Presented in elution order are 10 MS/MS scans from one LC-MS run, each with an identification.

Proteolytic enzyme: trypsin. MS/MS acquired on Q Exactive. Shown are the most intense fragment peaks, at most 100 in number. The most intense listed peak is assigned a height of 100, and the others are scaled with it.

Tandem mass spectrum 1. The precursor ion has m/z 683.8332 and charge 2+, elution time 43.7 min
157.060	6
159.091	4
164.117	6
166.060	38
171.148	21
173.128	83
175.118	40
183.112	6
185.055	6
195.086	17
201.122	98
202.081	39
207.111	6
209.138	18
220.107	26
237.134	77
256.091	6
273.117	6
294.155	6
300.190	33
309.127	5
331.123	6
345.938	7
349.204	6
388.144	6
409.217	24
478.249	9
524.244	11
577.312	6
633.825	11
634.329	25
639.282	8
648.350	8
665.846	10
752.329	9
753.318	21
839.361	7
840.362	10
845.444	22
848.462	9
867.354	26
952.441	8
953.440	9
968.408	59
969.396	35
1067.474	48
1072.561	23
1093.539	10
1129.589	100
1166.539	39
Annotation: y1 +R 175.118; y3 +AY 409.217; y4 +D 524.244; y6 +ND 753.318; y7 +N 867.354; y8 +T 968.408; y9 +V 1067.474; y10 +V 1166.539; b2 +TV 201.122; b3 +V 300.190; b2-H2O 183.112; a2 173.128
Interpretation: TVVVTNNDDAYR
Probability: 99%
Calculated mass: 1365.6525 Da

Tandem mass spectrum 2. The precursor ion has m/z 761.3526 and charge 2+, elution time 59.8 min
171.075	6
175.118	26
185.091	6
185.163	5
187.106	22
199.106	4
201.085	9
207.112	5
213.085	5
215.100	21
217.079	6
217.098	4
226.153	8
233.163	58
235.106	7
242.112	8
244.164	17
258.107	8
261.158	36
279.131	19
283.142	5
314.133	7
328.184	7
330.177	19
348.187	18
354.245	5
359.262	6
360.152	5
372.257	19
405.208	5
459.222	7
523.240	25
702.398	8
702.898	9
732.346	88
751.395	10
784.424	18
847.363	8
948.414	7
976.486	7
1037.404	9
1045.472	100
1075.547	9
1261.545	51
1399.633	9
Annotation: y1 +R 175.118; y3 +TE 405.208; y6 +PTE 732.346; y8 +TD 948.414; y9 +P 1045.472; y9^2 523.240; y11 +SE 1261.545; b2 +IF 261.158; b3 +S 348.187; b3-H2O 330.177; b4-H2O 459.222; a2 233.163; int. DP-CO 185.091; int. PT 199.106; int. FS-CO 207.112; int. DP 213.085; int. SE 217.079; int. FS 235.106; int. SEP 314.133
Interpretation: IFSEPTDPTETER
Probability: 90%
Calculated mass: 1520.6995 Da

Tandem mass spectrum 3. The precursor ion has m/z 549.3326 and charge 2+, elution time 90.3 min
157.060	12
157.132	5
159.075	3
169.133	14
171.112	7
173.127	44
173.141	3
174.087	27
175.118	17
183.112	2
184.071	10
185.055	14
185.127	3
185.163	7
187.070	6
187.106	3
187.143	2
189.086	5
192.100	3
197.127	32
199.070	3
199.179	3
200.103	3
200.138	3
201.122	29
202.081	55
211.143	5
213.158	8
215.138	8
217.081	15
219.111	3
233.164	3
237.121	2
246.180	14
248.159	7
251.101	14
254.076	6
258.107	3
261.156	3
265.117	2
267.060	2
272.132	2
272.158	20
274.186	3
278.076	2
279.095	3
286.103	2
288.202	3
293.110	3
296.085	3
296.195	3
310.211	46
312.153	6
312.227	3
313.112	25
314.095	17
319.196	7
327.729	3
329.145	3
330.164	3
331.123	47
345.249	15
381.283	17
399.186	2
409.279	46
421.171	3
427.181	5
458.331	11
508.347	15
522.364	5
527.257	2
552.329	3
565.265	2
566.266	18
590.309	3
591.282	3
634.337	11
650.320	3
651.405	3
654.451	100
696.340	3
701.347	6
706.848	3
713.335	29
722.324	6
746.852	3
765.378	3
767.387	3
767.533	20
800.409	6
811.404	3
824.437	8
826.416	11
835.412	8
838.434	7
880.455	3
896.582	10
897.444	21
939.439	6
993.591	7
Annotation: y2 +VK 246.180; y3 +V 345.249; y4 +L 458.331; y6 +PV 654.451; y6^2 327.729; y7 +I 767.533; y8 +E 896.582; b2 +NS 202.081; b3 +E 331.123; b2-H2O 184.071; b2-NH3 185.055; b3-H2O 313.112; b3-NH3 314.095; b4-NH3 427.181; a2 174.087; int. IPV 310.211; int. SEI-H2O 312.153; int. VLV 312.227; int. SEI 330.164; int. PVLV 409.279; int. PVLVV 508.347
Interpretation: NSEIPVLVVK
Probability: 90%
Calculated mass: 1096.6492 Da

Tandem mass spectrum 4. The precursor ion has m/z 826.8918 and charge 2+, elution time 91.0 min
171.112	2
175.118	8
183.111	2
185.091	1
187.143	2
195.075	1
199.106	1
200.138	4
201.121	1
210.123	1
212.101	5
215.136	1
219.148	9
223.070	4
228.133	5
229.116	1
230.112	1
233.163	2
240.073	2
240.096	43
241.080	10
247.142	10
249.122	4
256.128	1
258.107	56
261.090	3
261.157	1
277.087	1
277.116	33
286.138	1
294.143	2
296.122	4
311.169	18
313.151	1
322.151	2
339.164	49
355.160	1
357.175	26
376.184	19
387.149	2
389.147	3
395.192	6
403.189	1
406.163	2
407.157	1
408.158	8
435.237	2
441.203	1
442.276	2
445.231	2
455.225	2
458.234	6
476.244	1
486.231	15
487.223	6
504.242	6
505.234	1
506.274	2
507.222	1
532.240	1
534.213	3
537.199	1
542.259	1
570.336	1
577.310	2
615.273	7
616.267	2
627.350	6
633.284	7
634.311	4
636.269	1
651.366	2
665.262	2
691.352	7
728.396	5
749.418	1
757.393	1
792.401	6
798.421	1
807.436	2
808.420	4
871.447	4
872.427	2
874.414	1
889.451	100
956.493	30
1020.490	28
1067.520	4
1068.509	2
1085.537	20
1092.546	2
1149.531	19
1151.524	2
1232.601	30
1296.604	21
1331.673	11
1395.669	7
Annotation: y1 +R 175.118; y2 +M[+15.9949] 322.151; y3 +I 435.237; y4 +A 506.274; y5 +A 577.310; y7 +GG 691.352; y8 +T 792.401; y9 +P 889.451; y9^2 445.231; y10 +M 1020.490; y11 +E 1149.531; y12 +F 1296.604; y13 +V 1395.669; b2 +EQ 258.107; b3 +V 357.175; b4 +F 504.242; b5 +E 633.284; y4-CH4SO 442.276; y6-CH4SO 570.336; y7-CH4SO 627.350; y8-CH4SO 728.396; y9-H2O 871.447; y9-NH3 872.427; y10-CH4SO 956.493; y11-CH4SO 1085.537; y12-CH4SO 1232.601; y13-CH4SO 1331.673; b2-H2O 240.096; b2-NH3 241.080; b3-H2O 339.164; b4-H2O 486.231; b5-H2O 615.273; a2 230.112; a4 476.244; int. PT-CO 171.112; int. PT 199.106; int. QV-CO 200.138; int. VF-CO 219.148; int. QV 228.133; int. VF 247.142; int. FE-CO 249.122; int. PTG 256.128; int. EM 261.090; int. FE 277.116; int. PTGG 313.151; int. VFE 376.184; int. FEM 408.158; int. PTGGAA 455.225; int. VFEM 507.222
Interpretation: EQVFEMPTGGAAIM[+15.9949]R
Probability: 99%
Calculated mass: 1651.7698 Da

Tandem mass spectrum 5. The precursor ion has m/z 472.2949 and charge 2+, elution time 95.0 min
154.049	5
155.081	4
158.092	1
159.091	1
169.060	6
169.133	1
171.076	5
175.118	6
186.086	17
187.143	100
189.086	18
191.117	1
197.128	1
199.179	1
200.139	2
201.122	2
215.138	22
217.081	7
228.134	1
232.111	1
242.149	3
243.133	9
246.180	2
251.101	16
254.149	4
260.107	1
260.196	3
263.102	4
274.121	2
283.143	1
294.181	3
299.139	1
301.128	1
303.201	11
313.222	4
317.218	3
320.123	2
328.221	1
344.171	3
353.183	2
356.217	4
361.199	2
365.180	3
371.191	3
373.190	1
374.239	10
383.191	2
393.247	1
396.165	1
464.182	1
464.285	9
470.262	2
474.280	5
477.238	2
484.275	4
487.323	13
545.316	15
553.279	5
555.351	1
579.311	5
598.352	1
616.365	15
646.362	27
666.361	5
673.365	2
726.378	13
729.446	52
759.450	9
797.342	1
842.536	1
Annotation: y2 +VK 246.180; y3 +G 303.201; y4 +A 374.239; y5 +L 487.323; y6 +E 616.365; y7 +L 729.446; y8 +I 842.536; b2 +TI 215.138; b3 +L 328.221; y6-H2O 598.352; b2-H2O 197.128; a2 187.143; int. AGV 228.134; int. LAG 242.149; int. LE 243.133; int. ILE 356.217; int. ELAG 371.191
Interpretation: TILELAGVK
Probability: 98%
Calculated mass: 942.5750 Da

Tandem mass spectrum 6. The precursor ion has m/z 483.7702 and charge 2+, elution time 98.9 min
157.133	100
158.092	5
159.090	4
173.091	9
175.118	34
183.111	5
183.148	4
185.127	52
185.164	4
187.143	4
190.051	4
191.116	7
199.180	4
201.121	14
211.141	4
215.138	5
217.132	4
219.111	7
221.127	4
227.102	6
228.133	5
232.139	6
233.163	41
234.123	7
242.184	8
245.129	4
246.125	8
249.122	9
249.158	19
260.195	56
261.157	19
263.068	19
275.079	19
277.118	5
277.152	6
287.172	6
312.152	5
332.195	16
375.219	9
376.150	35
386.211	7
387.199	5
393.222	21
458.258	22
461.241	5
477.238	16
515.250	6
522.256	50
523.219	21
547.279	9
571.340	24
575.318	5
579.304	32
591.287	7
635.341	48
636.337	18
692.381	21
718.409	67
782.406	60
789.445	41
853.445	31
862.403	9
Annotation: y2 +LK 260.195; y3 +D 375.219; y4 +M[+15.9949] 522.256; y5 +I 635.341; y6 +F 782.406; y7 +A 853.445; b2 +LA 185.127; b3 +F 332.195; y2-H2O 242.184; y4-CH4SO 458.258; y5-CH4SO 571.340; y6-CH4SO 718.409; y7-CH4SO 789.445; a2 157.133; int. IM[+15.9949]D 376.150; int. FIM[+15.9949]D 523.219
Interpretation: LAFIM[+15.9949]DLK
Probability: 95%
Calculated mass: 965.5256 Da

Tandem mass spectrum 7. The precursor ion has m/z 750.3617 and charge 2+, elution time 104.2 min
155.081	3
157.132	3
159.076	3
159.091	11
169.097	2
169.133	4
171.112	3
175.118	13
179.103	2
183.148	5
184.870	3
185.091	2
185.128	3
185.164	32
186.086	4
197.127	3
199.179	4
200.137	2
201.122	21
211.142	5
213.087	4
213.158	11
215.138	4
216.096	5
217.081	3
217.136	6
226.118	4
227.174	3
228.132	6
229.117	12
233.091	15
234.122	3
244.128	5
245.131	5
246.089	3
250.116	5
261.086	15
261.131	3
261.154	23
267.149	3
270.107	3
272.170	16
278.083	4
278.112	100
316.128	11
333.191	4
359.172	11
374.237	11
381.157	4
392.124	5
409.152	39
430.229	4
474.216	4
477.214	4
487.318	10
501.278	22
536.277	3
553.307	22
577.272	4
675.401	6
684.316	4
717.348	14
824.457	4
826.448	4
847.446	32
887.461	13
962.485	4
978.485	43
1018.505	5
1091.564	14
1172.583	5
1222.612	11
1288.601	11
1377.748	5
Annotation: y2 +NK 261.154; y3 +I 374.237; y4 +L 487.318; y6 +TS 675.401; y8 +GD 847.446; y9 +M 978.485; y10 +L 1091.564; y11 +M 1222.612; b2 +YN 278.112; b3 +M 409.152; y2-NH3 244.128; b2-NH3 261.086; b3-NH3 392.124; a2 250.116; a3 381.157; int. LI-CO 199.179; int. IN-CO 200.137; int. SL 201.122; int. DT 217.081; int. ML-CO 217.136; int. LI 227.174; int. IN 228.132; int. ML 245.131; int. NM 246.089; int. NML 359.172
Interpretation: YNMLMGDTSLINK
Probability: 98%
Calculated mass: 1498.7160 Da

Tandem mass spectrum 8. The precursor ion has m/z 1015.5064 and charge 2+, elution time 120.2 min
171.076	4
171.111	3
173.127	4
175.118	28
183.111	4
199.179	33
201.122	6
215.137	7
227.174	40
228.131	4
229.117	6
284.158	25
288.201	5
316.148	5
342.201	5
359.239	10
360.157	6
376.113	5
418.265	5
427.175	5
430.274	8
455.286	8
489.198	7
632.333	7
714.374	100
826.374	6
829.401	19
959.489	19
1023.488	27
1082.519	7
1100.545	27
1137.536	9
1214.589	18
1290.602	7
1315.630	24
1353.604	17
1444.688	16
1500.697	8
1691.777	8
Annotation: y1 +R 175.118; y2 +I 288.201; y3 +A 359.239; y6 +PEE 714.374; y7 +D 829.401; y10 +GTI 1100.545; y11 +N 1214.589; y12 +T 1315.630; y13 +E 1444.688; b2 +LI 227.174; b4 +ID 455.286; a2 199.179; int. ID-CO 201.122; int. TI 215.137; int. ID 229.117; int. IID 342.201; int. IDM 360.157; int. DME 376.113; int. IDME 489.198
Interpretation: LIIDMETNGTIDPEEAIR
Probability: 99%
Calculated mass: 2029.0038 Da

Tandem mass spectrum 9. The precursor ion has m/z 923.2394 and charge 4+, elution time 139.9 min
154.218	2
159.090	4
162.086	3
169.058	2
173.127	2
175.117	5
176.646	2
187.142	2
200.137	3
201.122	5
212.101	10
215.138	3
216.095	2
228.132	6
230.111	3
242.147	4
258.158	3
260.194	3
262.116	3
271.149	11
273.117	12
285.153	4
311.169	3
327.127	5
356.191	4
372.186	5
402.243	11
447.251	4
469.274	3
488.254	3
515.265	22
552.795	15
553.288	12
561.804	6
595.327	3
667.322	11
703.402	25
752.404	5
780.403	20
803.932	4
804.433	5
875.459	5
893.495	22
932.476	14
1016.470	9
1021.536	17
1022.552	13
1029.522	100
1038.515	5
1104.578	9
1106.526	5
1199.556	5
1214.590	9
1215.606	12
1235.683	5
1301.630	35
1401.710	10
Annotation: y1 +R 175.117; y3 +NL 402.243; y6 +STI 703.402; y8 +GD 875.459; y9 +G 932.476; y10 +P 1029.522; y10^2 515.265; y12 +GQ 1214.590; y13 +S 1301.630; b2 +NR 271.149; b5 +PNA 553.288; b6 +N 667.322; b7 +I 780.403; b8 +L 893.495; b8^2 447.251; b9 +Q 1021.536; b10^2 +T 561.804; b11 +L 1235.683; b15^2 803.932; b10-H2O 1104.578; b10-H2O^2 552.795; int. LS-CO 173.127; int. TL-CO 187.142; int. NI-CO 200.137; int. LS 201.122; int. PN 212.101; int. TL 215.138; int. NT 216.095; int. NI 228.132; int. QT 230.111; int. LQ 242.147; int. SGQ 273.117; int. GQV 285.153; int. PGGD 327.127; int. GQVA 356.191; int. SGQV 372.186; int. NILQ 469.274; b15^2 iso1 804.433
Interpretation: NRPNANILQTLSGQVAGLNINTVSGQPGGDSTINLR
Probability: 90%
Calculated mass: 3688.9245 Da

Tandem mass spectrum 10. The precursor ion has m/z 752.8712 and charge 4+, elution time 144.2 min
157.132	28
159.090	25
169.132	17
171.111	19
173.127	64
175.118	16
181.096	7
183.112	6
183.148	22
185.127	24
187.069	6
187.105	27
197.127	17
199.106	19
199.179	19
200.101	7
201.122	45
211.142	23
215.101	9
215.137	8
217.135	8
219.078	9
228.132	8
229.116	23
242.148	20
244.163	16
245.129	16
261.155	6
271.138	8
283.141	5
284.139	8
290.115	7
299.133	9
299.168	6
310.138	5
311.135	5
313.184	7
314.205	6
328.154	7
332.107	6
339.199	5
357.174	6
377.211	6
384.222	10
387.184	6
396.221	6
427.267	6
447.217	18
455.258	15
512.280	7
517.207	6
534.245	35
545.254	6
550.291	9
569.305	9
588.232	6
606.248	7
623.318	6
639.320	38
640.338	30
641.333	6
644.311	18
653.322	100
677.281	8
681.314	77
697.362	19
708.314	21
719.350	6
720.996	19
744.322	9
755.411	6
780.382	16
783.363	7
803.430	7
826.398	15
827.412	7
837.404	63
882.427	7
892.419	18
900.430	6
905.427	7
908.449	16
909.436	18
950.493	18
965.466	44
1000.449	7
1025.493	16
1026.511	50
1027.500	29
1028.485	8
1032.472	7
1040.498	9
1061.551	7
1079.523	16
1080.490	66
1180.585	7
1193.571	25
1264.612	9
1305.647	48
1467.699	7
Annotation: y4 447.217; y5 +S 534.245; y6 +F 681.314; y7 +V 780.382; y8 +G 837.404; y9 +A 908.449; y10 +G 965.466; y11 +D 1080.490; y12 +I 1193.571; y13 +A 1264.612; b2 +AL 185.127; b3 +G 242.148; b4 +A 313.184; b5 +A 384.222; b6 +A 455.258; b7 +G 512.280; b8 +Q 640.338; b12 1026.511; b8-NH3 623.318; a2 157.132; int. GAA 200.101; int. AGV 228.132; int. GAAA 271.138; int. AM[+15.9949]A 290.115; int. GQI 299.168; int. AIDG 357.174; int. IASD 387.184
Interpretation: ALGAAAGQIASDLASGTAM[+15.9949]AAIDGAGVFSNGEK
Probability: 99%
Calculated mass: 3007.4557 Da